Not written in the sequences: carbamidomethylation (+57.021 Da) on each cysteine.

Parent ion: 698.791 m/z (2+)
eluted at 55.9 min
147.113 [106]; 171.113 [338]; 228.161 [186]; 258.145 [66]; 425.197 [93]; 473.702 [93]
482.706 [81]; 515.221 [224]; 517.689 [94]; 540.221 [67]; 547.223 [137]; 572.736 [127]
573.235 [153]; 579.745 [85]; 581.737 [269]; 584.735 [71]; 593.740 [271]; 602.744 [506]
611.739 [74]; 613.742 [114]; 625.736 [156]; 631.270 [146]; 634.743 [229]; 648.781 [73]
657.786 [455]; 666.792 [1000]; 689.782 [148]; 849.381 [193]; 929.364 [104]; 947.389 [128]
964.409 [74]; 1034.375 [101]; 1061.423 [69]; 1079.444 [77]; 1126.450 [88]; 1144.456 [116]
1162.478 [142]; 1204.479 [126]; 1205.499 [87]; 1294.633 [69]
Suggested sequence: no reliable match
Neutral mass: 1395.567 Da

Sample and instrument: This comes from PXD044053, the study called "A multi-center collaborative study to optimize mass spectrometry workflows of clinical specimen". Sample origin: Homo sapiens. Protease: trypsin. Precursors were fragmented using HCD.